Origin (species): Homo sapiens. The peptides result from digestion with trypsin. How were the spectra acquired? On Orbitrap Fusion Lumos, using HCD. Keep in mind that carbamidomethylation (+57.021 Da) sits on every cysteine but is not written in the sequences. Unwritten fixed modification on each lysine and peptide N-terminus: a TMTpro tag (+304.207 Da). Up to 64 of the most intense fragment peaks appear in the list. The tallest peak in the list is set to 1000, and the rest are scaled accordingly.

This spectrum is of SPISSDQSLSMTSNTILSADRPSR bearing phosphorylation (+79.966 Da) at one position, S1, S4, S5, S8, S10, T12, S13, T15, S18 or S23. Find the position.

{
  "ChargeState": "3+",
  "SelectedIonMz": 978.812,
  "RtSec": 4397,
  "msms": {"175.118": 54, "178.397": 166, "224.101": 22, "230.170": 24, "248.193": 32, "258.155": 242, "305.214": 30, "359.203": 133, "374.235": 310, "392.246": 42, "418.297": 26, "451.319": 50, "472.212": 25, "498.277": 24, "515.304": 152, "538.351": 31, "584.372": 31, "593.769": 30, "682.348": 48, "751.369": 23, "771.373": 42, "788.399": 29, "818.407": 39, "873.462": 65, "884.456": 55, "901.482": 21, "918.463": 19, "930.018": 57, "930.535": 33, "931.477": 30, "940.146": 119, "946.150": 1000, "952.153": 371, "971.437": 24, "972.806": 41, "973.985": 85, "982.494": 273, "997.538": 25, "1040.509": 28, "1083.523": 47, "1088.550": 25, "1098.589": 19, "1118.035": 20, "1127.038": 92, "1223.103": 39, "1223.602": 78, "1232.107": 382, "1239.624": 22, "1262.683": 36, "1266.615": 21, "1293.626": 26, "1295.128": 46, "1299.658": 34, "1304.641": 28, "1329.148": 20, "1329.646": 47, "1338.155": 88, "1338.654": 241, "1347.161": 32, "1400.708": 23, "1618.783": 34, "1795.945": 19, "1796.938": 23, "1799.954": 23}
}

The site is S1: S(+79.97)PISSDQSLSMTSNTILSADRPSR. The assignment to S1 agrees with b3 at 682.348, y21²⁺ at 1127.038 and y23²⁺ at 1232.107, while the assignment to S4 does not. Putting the modification on S1 matches b3 at 682.348, y21²⁺ at 1127.038 and y23²⁺ at 1232.107; putting it on S5 does not. Modification at S1 explains y18²⁺ at 982.494, y21²⁺ at 1127.038 and y23²⁺ at 1232.107; modification at S8 does not.

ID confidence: near certain
Matched peaks: precursor-H3PO4³⁺ (946.150), y23²⁺ (1232.107), y18²⁺ (982.494), y4²⁺ (258.155), y4 (515.304), y3 (359.203), y21²⁺ (1127.038), y18-NH3²⁺ (973.985), y23-NH3²⁺ (1223.602), b6-H3PO4 (873.462), y8-NH3 (884.456), y1 (175.118), b3 (682.348), y20²⁺ (1083.523), y7-NH3 (771.373), precursor-H2O³⁺ (972.806), y15²⁺ (818.407), y23-H2O²⁺ (1223.103), y12-NH3 (1299.658), y15-NH3 (1618.783), b3-H3PO4 (584.372), whole tag (305.214), y7 (788.399), b1 (472.212), b8-H3PO4 (1088.550), y9-NH3 (997.538), b6 (971.437), y4-NH3 (498.277), b4-H2O (751.369), y13-NH3 (1400.708), b21-H3PO4²⁺ (1239.624), y8 (901.482), y21-H2O²⁺ (1118.035), y17²⁺ (918.463), y10-NH3 (1098.589)